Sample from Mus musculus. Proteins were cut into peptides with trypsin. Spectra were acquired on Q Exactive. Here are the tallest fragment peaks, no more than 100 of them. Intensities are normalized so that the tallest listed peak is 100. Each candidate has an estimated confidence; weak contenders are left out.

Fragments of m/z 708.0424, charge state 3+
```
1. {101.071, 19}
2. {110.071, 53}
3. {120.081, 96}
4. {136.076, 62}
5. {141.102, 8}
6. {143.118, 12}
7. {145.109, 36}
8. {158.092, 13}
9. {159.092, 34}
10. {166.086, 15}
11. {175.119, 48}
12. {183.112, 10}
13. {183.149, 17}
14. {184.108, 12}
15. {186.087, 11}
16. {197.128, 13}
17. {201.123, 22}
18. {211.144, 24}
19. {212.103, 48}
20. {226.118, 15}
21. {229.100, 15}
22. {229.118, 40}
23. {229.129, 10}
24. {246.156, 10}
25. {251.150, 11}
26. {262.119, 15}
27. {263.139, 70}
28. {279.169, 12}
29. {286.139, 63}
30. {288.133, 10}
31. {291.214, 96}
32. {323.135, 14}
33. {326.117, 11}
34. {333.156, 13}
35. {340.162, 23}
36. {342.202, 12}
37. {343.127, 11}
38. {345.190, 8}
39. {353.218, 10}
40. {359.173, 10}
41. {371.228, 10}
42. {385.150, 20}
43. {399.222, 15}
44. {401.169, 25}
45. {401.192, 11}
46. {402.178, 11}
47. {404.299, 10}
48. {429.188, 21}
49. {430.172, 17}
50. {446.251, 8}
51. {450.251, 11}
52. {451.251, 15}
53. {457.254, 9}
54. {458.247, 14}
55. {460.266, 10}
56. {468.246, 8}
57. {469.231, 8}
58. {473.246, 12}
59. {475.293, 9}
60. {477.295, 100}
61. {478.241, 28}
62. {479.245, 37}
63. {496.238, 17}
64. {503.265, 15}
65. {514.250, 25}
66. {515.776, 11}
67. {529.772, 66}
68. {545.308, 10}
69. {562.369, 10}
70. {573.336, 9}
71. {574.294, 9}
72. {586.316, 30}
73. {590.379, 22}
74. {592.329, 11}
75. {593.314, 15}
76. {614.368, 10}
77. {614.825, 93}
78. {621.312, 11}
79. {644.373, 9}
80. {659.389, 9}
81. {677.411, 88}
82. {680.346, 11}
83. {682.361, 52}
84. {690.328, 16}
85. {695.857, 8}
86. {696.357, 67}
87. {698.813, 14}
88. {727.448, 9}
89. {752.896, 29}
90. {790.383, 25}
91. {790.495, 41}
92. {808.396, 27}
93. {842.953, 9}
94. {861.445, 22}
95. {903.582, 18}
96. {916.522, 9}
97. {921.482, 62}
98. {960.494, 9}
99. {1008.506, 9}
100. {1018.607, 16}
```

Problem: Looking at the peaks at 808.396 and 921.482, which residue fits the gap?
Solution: The peaks are 113.086 apart, matching leucine or isoleucine (L/I) with residue mass 113.084.

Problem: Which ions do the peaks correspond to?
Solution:
* 166.09 = y1 +F
* 279.17 = y2 +L
* 593.31 = y15^3
* 345.19 = b2 +[iTRAQ4plex]-EA
* 473.25 = b3 +Q
* 574.29 = b4 +T
* 808.40 = b6 +SF
* 921.48 = b7 +L
* 529.77 = b8^2 +H
* 586.32 = b9^2 +L
* 614.83 = b10^2 +G
* 696.36 = b11^2 +Y
* 752.90 = b12^2 +L
* 790.38 = b6-H2O
* 246.16 = a1
* 340.16 = internal PNQ
* 101.07 = immonium Q
* 110.07 = immonium H
* 120.08 = immonium F
* 136.08 = immonium Y
* 145.11 = whole tag

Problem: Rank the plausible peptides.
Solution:
  [iTRAQ4plex]-EAQTSFLHLGYLPNQLF | 99%